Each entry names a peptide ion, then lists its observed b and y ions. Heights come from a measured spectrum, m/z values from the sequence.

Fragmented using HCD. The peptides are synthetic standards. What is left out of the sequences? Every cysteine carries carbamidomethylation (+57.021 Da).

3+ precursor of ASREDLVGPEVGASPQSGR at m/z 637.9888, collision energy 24
759.374 Th, 100.0 "y8"
771.400 Th, 57.8 "b7"
544.284 Th, 45.0 "y5"
631.316 Th, 38.8 "y6"
527.762 Th, 38.0 "b10^2"
828.421 Th, 35.1 "b8"
702.353 Th, 32.4 "y7"
1054.516 Th, 24.5 "b10"
542.773 Th, 23.9 "y11^2"
605.807 Th, 23.1 "b12^2"
858.443 Th, 21.0 "y9"
571.283 Th, 19.8 "y12^2"
577.296 Th, 13.0 "b11^2"
272.646 Th, 12.2 "y5^2"
672.331 Th, 12.1 "b6"
641.325 Th, 9.6 "b13^2"
684.841 Th, 6.8 "b14^2"
429.725 Th, 5.9 "y9^2"
316.162 Th, 5.6 "y6^2"
1153.585 Th, 4.6 "b11"
463.241 Th, 4.4 "b9^2"

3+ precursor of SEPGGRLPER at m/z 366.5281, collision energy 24
441.251 Th, 100.0 "y8^2"
392.725 Th, 12.8 "y7^2"
217.082 Th, 10.4 "b2"
175.119 Th, 3.7 "y1"
401.214 Th, 1.4 "y3"
514.298 Th, 1.1 "y4"
364.214 Th, 0.9 "y6^2"
505.773 Th, 0.3 "y9^2"

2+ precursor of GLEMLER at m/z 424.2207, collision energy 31
677.329 Th, 100.0 "y5"
548.286 Th, 56.1 "y4"
171.113 Th, 29.8 "b2"
417.246 Th, 29.1 "y3"
175.119 Th, 20.7 "y1"
304.162 Th, 15.2 "y2"
300.155 Th, 6.7 "b3"
274.647 Th, 0.7 "y4^2"

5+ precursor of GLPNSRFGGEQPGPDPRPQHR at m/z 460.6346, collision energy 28
395.725 Th, 100.0 "y6^2"
578.802 Th, 16.9 "y10^2"
501.765 Th, 9.9 "y8^2"
171.113 Th, 4.9 "b2"
530.276 Th, 4.6 "y9^2"
334.846 Th, 3.3 "y8^3"
175.119 Th, 3.2 "y1"
678.000 Th, 2.2 "y18^3"
537.289 Th, 2.0 "y4"
386.204 Th, 1.7 "y10^3"
572.281 Th, 1.2 "b11^2"
264.153 Th, 1.0 "y6^3"
639.986 Th, 0.9 "y17^3"
453.239 Th, 0.6 "y7^2"
790.443 Th, 0.6 "y6"
508.251 Th, 0.5 "b10^2"
347.199 Th, 0.4 "y5^2"
312.178 Th, 0.3 "y2"
642.831 Th, 0.3 "y11^2"
443.730 Th, 0.2 "b9^2"

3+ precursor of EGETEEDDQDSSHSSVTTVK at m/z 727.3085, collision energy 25
817.861 Th, 100.0 "y15^2"
882.382 Th, 65.3 "y16^2"
753.339 Th, 59.4 "y14^2"
932.906 Th, 43.1 "y17^2"
695.826 Th, 23.4 "y13^2"
316.114 Th, 12.6 "b3"
187.071 Th, 10.4 "b2"
638.312 Th, 8.6 "y12^2"
574.283 Th, 8.5 "y11^2"
147.113 Th, 7.5 "y1"
516.770 Th, 7.0 "y10^2"
1025.938 Th, 6.1 "y19^2"
1032.532 Th, 5.6 "y10"
997.427 Th, 5.3 "y18^2"
448.277 Th, 4.7 "y4"

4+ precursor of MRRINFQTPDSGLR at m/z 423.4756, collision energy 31
473.756 Th, 100.0 "b7^2"
432.257 Th, 97.3 "y4"
524.279 Th, 62.6 "b8^2"
547.283 Th, 54.4 "y5"
175.119 Th, 49.8 "y1"
644.336 Th, 39.4 "y6"
345.224 Th, 36.9 "y3"
409.726 Th, 34.5 "b6^2"
322.672 Th, 26.9 "y6^2"
336.192 Th, 24.4 "b5^2"
288.203 Th, 21.9 "y2"
630.319 Th, 19.3 "b10^2"
572.806 Th, 4.9 "b9^2"